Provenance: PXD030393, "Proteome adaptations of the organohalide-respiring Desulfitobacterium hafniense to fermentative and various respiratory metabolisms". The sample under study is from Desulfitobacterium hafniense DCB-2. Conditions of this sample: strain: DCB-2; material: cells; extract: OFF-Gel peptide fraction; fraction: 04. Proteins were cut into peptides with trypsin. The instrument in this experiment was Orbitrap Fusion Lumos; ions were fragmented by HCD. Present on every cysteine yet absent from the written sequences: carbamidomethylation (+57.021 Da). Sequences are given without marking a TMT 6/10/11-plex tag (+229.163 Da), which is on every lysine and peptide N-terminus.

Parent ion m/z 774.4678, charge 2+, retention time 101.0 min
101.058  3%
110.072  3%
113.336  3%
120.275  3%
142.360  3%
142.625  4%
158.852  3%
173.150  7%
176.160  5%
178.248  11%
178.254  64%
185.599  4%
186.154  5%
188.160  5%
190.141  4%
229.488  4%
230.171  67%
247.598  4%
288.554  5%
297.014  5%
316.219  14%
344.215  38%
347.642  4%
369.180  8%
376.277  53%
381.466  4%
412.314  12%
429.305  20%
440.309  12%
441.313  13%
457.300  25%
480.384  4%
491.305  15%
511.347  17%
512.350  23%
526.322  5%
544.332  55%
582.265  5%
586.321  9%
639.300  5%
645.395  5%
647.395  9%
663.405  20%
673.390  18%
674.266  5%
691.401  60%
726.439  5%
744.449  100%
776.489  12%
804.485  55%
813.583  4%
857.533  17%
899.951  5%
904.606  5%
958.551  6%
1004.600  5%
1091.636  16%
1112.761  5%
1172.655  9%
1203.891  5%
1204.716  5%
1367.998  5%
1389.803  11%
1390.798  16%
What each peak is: 376.277 -> y1 +K | 491.305 -> y2 +D | 647.395 -> y4 +GV | 744.449 -> y5 +P | 857.533 -> y6 +L | 1004.600 -> y7 +F | 1091.636 -> y8 +S | 1204.716 -> y9 +L | 344.215 -> b1 +N | 457.300 -> b2 +L | 544.332 -> b3 +S | 691.401 -> b4 +F | 804.485 -> b5 +L | 1172.655 -> b9 | 726.439 -> y5-H2O | 526.322 -> b3-H2O | 673.390 -> b4-H2O | 316.219 -> a1 | 429.305 -> a2 | 663.405 -> a4 | 776.489 -> a5 | 369.180 -> internal-PGVD | 230.171 -> whole tag
Interpretation: NLSFLPGVDK
Conf.: almost certain, 99%
Not ruled out: -
Calculated monoisotopic mass: 1546.9125 Da | Precursor mass error: +5.5 ppm | Bonds covered: 8 of 9 | Taxon: Desulfitobacterium hafniense | Residues whose order the peaks leave open: G7-V8